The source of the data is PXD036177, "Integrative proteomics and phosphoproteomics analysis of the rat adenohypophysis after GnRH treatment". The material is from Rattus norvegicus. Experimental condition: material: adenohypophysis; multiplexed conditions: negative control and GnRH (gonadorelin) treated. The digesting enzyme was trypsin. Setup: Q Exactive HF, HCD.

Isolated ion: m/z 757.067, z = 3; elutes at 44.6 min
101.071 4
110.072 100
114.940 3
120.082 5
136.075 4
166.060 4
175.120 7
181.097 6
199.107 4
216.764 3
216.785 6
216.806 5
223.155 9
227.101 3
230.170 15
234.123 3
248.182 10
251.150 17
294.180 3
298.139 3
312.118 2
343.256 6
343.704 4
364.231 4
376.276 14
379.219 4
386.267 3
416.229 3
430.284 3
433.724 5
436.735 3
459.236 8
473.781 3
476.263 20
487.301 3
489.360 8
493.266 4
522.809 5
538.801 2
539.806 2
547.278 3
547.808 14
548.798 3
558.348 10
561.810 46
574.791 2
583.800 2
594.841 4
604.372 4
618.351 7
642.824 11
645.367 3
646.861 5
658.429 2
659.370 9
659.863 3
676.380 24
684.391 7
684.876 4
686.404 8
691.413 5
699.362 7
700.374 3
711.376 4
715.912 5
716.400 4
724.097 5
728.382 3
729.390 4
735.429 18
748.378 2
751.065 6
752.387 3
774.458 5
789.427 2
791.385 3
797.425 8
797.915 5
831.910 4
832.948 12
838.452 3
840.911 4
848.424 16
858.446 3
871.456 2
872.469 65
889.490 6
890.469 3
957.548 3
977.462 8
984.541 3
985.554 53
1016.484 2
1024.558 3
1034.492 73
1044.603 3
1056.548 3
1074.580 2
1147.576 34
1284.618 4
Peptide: [+229.1629]-LSGAQADLHIGEGDSIPFGR
Estimated probability: 99%
PTMs: a TMT 6/10/11-plex tag on the N-terminus | Elemental formula: C96[13C]4H158N27[15N]O32 | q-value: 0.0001 | Organism: Rattus norvegicus | Stretches of unproven order: A6-D7, G13-D14, P17-G19
What each peak is: 101.071 (imm Q), 110.072 (imm H), 120.082 (imm F), 175.120 (y1), 223.155 (int LH-CO), 230.170 (whole tag), 251.150 (int LH), 343.256 (b1), 430.284 (b2), 459.236 (y4-NH3), 476.263 (y4), 487.301 (b3), 558.348 (b4), 561.810 (b9++), 618.351 (b10++), 642.824 (y12++), 646.861 (b11++), 676.380 (y6), 686.404 (b5), 699.362 (y13++), 711.376 (b12++), 751.065 (precursor-H2O+++), 831.910 (b15-H2O++), 840.911 (b15++), 848.424 (y8), 872.469 (b7), 977.462 (y9), 985.554 (b8), 1016.484 (y10-H2O), 1034.492 (y10), 1147.576 (y11), 1284.618 (y12)